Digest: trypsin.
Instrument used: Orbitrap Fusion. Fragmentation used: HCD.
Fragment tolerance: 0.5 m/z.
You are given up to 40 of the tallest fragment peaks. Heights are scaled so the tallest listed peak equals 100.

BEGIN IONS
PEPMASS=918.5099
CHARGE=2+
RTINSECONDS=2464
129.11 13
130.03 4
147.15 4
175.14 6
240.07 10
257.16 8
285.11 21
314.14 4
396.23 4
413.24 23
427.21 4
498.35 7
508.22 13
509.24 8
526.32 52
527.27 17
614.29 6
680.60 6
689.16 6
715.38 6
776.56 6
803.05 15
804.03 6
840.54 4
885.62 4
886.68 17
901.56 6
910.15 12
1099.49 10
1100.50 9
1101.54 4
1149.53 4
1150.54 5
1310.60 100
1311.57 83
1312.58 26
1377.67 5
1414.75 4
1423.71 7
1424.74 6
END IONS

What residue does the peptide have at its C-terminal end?
Arginine [R].

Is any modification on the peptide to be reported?
No modification to report.

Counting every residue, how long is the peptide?
It contains 17 residues.

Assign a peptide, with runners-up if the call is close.
VGQKIPNPTWTPTAGIR
Certainty: confident

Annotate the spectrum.
1310.60 (y12) | 1311.57 (y12 M+1) | 526.32 (b5) | 413.24 (b4) | 285.11 (b3) | 527.27 (b5 M+1) | 508.22 (b5-H2O) | 129.11 (a2) | 1099.49 (y10) | 257.16 (a3) | 1423.71 (y13) | 498.35 (a5) | 901.56 (y8) | 614.29 (y6) | 1424.74 (y13 M+1) | 776.56 (y14^2) | 175.14 (y1) | 715.38 (y7) | 840.54 (y15^2) | 396.23 (b4-NH3)

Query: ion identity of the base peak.
m/z 1310.60 is identified as y12, representing the last 12 residues (PNPTWTPTAGIR), charge 1+.

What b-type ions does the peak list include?
b3, b4 and b5.

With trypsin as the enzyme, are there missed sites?
Missed cleavage count: 1; located after K4.